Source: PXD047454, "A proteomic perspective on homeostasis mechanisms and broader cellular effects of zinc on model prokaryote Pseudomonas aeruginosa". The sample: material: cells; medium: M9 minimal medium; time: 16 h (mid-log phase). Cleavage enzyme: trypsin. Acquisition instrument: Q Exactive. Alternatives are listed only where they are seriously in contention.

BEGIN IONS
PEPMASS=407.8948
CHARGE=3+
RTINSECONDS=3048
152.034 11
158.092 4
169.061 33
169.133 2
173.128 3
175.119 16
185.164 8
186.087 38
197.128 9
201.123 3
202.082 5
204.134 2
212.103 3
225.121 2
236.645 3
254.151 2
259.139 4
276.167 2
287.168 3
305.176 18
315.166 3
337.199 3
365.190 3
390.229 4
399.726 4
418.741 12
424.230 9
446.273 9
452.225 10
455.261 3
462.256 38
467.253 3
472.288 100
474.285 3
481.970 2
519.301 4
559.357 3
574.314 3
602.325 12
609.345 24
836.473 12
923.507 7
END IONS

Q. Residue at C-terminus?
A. It is arginine (R).

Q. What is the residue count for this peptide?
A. Residue count: 12.

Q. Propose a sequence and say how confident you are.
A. GQLSGGLHPVTR, very high, 99%

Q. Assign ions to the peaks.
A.
472.288 → y4
462.256 → y9++
186.087 → b2
169.061 → b2-NH3
609.345 → y5
305.176 → y5++
175.119 → y1
836.473 → y8
418.741 → y8++
197.128 → int(PV)
923.507 → y9
202.082 → int(SGG)
259.139 → y2-NH3
390.229 → y7++
158.092 → a2
365.190 → int(GGLH)
455.261 → y4-NH3
201.123 → int(LS)
574.314 → y11-NH3++
236.645 → y4++
315.166 → int(LSGG)
173.128 → int(LS-CO)
276.167 → y2
169.133 → int(PV-CO)

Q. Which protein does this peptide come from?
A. Phenylalanine--tRNA ligase alpha subunit (pheS, Q9I0A3), residues 100 to 111.

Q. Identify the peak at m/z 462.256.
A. Identity of m/z 462.256: y9++ - the last 9 residues (SGGLHPVTR), charge 2+.